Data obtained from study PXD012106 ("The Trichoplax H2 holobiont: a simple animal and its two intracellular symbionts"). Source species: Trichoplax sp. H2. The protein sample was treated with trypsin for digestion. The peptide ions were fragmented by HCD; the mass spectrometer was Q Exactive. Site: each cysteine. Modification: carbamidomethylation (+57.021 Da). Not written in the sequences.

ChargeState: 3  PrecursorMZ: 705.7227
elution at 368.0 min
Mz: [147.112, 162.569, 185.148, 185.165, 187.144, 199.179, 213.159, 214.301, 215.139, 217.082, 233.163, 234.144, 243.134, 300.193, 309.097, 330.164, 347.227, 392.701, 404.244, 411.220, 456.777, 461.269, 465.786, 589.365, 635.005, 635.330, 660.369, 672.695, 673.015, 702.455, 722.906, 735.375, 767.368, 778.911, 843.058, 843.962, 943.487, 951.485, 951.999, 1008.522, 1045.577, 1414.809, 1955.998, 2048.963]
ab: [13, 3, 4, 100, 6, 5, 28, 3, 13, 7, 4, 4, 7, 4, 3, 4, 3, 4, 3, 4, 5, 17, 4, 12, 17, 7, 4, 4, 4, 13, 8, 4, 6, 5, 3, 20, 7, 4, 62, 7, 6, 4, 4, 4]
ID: VISELEGKDVDEVIKGGLSK, 99%
Theoretical neutral mass: 2114.1471 Da; Error: -0.4 ppm; Protein: Large ribosomal subunit protein P2 (TRIADDRAFT_37976, B3S1V3); Location: 42-61; Observed mass: 2114.146 Da; Order not fixed by the main ion series: L5-E6, G7-V10, E12-V13
What each peak is:
- 147.112: y1
- 185.165: a2
- 213.159: b2
- 215.139: int EL-CO
- 217.082: int SE
- 234.144: y2
- 243.134: int EL
- 300.193: b3
- 330.164: int ISE
- 347.227: y3
- 404.244: y4
- 411.220: b4-H2O
- 456.777: y9-H2O++
- 461.269: y5
- 465.786: y9++
- 589.365: y6
- 635.005: y18+++
- 672.695: y19+++
- 702.455: y7
- 722.906: y14++
- 778.911: y15-NH3++
- 843.962: y16++
- 943.487: y18-NH3++
- 951.999: y18++
- 1045.577: y10